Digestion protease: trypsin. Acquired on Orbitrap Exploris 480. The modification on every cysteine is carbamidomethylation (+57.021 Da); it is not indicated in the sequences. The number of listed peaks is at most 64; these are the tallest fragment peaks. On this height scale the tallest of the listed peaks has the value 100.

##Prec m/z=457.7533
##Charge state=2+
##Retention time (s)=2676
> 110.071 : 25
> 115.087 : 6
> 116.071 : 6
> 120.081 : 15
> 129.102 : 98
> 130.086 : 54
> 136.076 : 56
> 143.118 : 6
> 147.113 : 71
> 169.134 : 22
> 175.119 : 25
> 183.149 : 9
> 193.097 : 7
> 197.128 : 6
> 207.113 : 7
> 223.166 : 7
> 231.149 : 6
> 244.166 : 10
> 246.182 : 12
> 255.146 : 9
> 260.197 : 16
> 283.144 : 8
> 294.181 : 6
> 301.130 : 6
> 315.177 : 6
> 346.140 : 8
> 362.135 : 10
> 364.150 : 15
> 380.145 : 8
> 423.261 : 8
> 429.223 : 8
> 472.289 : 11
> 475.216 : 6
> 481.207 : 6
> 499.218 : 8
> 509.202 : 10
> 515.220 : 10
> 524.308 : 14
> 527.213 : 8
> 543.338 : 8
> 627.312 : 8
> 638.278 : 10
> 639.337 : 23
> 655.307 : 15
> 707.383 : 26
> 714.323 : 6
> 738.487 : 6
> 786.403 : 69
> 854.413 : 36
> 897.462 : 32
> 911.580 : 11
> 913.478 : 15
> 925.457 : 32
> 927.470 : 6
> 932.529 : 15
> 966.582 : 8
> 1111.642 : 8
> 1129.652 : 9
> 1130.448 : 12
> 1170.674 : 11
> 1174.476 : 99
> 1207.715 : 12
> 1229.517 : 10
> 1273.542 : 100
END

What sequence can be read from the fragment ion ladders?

With m/z 457.7533 and charge 2+, the precursor has a neutral mass of 913.492 Da.

y series, read from the C-terminus, beginning at water plus a proton (19.018):
y1 147.113: +128.095 = K
y2 260.197: +113.084 = L/I
y3 423.261: +163.064 = Y
y4 524.308: +101.047 = T
y5 639.337: +115.029 = D
y6 786.403: +147.066 = F
From the last y ion to the intact peptide (MH+): 128.10 = K

Peptide matched to the spectrum: KFDTYIK, computed mass 913.491 Da. The steps do not tell L from I, so the letters chosen there are not shown by the ladders.

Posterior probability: 0.99
Identified fragments: 120.081: imm. F, 129.102: y1-H2O, 130.086: y1-NH3, 136.076: imm. Y, 147.113: y1, 260.197: y2, 346.140: internal FDT-H2O, 362.135: internal DTY-H2O, 364.150: internal FDT, 380.145: internal DTY, 423.261: y3, 475.216: b4-NH3, 524.308: y4, 527.213: internal FDTY, 627.312: a5, 638.278: b5-NH3, 639.337: y5, 655.307: b5, 786.403: y6